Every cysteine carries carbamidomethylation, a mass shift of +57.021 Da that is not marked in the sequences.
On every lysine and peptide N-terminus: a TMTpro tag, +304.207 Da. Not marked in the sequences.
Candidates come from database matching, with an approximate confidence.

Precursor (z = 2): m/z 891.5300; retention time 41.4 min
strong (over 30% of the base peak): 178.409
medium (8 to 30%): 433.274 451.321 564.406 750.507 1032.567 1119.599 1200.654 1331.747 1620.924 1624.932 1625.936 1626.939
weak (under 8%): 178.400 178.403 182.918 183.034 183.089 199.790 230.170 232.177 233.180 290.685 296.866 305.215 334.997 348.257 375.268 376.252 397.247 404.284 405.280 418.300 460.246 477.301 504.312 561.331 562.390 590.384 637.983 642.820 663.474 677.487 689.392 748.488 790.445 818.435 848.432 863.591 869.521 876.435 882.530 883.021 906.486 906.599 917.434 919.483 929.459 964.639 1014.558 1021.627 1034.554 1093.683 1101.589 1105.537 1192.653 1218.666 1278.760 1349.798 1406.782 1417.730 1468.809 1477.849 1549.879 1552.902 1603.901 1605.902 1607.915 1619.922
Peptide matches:
- QAGQETLSVLK: fairly high
Modifications: only the fixed ones | Calculated monoisotopic mass: 1781.0544 Da | Precursor error: -5.0 ppm | Explained intensity: 42% | Protein match: Methyltransferase HEMK2 (HEMK2, Q9Y5N5) | Species: Homo sapiens | Measured neutral mass: 1781.045 Da | Order not fixed by the main ion series: none
What each peak is:
y1: 451.32
y2: 564.41
b1: 433.27
b9-H2O: 1200.65
b10: 1331.75
b7: 1032.57
b8: 1119.60
y4: 750.51
b5: 818.44
y10: 1349.80
whole tag: 305.22
b2: 504.31
b6: 919.48
y9: 1278.76
y3: 663.47
b9: 1218.67
b4: 689.39
y6: 964.64
prec-H2O^2+: 882.53
prec-NH3^2+: 883.02
b8-H2O: 1101.59
y7: 1093.68
y5: 863.59
b7-H2O: 1014.56
b3: 561.33
a1: 405.28
a5: 790.45

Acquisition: The sample was obtained from Homo sapiens. The sample: strain: HCT116; material: cell lysate; extract: soluble fraction after 48-58 °C heat gradient; multiplexed treatments: water control, O-acetyl-ADP-ribose, ADP-ribose, nicotinamide, NAD, AMP (1 mM each). Peptides were generated by digestion with trypsin. Spectra were acquired by HCD fragmentation; the instrument was Orbitrap Fusion Lumos.